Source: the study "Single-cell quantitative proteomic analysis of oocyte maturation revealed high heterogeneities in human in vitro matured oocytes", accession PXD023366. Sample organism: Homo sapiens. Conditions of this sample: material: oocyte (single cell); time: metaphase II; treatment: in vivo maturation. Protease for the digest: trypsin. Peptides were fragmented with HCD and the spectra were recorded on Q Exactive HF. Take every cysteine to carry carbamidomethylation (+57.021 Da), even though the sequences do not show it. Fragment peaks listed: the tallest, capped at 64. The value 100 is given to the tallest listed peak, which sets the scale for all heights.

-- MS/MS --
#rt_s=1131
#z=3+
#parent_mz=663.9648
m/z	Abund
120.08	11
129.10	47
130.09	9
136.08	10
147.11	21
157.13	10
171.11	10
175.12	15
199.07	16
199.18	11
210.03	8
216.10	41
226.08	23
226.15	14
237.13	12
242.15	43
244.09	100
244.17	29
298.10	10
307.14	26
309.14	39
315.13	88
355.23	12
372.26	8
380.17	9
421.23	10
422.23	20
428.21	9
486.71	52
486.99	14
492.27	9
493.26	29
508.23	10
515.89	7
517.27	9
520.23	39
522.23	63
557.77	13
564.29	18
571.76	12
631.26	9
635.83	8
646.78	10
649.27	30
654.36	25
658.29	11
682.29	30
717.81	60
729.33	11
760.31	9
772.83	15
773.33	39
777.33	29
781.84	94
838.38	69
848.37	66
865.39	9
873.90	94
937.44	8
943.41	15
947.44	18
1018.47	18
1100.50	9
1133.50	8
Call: NEAIQAAHDAVAQEGQCR and a sodium ion in place of a proton (+21.982 Da), position not fixed by the fragments
Assignment confidence: 90%
Protein: Ubiquitin carboxyl-terminal hydrolase isozyme L1 (UCHL1, P09936)
Interpreted peaks: 175.12 is y1+, 520.23 is y4+, 649.27 is y5+, 777.33 is y6+, 848.37 is y7+, 947.44 is y8+, 1018.47 is y9+, 646.78 is y11++, 682.29 is y12++, 717.81 is y13++, 781.84 is y14++, 838.38 is y15++, 873.90 is y16++, 244.09 is b2+, 315.13 is b3+, 428.21 is b4+, 486.71 is b9++, 522.23 is b10++, 571.76 is b11++, 631.26 is y5-H2O+, 760.31 is y6-NH3+, 380.17 is y6-H2O++, 772.83 is y14-H2O++, 773.33 is y14-NH3++, 865.39 is y16-NH3++, 226.08 is b2-H2O+, 298.10 is b3-NH3+, 216.10 is a2+, 658.29 is p-NH3+++, 171.11 is int. AV, 242.15 is int. IQ